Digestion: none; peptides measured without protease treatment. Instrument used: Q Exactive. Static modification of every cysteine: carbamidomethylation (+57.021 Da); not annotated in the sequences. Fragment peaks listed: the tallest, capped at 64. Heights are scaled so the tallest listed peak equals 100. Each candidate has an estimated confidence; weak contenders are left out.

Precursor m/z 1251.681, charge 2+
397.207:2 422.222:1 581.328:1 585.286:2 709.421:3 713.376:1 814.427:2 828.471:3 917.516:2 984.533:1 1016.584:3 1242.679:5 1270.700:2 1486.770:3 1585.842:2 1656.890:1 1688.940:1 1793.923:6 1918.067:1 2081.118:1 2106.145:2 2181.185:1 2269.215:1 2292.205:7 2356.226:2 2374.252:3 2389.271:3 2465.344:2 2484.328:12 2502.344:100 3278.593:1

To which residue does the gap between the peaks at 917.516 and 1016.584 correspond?
Difference 99.068, in line with valine (V) (residue mass 99.068).

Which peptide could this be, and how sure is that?
1. LPGELAKHAVSEGTKAVTKYTSSK: 99%

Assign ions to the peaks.
422.222 -> y4+; 585.286 -> y5+; 713.376 -> y6+; 814.427 -> y7+; 984.533 -> y9+; 1270.700 -> y12+; 1486.770 -> y14+; 1585.842 -> y15+; 1656.890 -> y16+; 1793.923 -> y17+; 2106.145 -> y20+; 2292.205 -> y22+; 2389.271 -> y23+; 397.207 -> b4+; 581.328 -> b6+; 709.421 -> b7+; 917.516 -> b9+; 1016.584 -> b10+; 1688.940 -> b17+; 1918.067 -> b19+; 2081.118 -> b20+; 2269.215 -> b22+; 2356.226 -> b23+; 828.471 -> b8-H2O+; 1242.679 -> precursor-H2O++; 2502.344 -> precursor+

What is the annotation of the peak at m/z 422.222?
The signal at m/z 422.222 is annotated y4+: the last 4 residues (TSSK), charge 1+.

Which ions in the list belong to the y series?
y4, y5, y6, y7, y9, y12, y14, y15, y16, y17, y20, y22 and y23.

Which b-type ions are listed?
b4, b6, b7, b9, b10, b17, b19, b20, b22 and b23.

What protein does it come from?
H2B.U histone 2 (H2bu2, Q9D2U9), residues 103 to 126; number of other genes with the same peptide: 10.